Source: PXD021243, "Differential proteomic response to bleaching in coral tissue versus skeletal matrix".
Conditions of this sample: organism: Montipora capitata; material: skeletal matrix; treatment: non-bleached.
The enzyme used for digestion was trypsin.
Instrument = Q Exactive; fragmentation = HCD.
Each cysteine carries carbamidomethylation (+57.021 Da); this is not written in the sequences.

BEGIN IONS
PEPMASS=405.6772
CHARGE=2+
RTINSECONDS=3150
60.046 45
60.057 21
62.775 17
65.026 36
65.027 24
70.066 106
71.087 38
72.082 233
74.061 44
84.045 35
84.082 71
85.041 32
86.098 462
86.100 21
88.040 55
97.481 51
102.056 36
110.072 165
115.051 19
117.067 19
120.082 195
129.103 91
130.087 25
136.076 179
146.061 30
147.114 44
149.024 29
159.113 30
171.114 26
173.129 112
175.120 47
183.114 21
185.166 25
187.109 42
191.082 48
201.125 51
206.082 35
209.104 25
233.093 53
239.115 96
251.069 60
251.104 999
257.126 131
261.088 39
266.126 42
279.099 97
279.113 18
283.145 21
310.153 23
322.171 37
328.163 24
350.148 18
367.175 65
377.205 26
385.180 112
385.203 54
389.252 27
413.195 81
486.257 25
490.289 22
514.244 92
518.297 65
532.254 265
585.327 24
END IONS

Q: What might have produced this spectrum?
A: DYFGAHT
Confidence: 0.95

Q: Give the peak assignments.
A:
m/z 251.104: a2
m/z 532.254: y5
m/z 120.082: immonium F
m/z 136.076: immonium Y
m/z 110.072: immonium H
m/z 257.126: y2
m/z 385.180: y4
m/z 279.099: b2
m/z 239.115: y2-H2O
m/z 514.244: y5-H2O
m/z 413.195: int(FGAH)
m/z 367.175: y4-H2O
m/z 88.040: a1
m/z 74.061: immonium T
m/z 266.126: int(GAH)
m/z 261.088: b2-H2O
m/z 102.056: y1-H2O
m/z 209.104: int(AH)
m/z 328.163: y3
m/z 310.153: y3-H2O

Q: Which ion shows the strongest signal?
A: At m/z 251.104 the ion is a2, which denotes the first 2 residues (DY), charge 1+, minus CO.

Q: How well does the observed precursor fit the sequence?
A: Expected m/z 405.6745; deviation +6.7 ppm.

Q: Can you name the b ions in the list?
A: b2.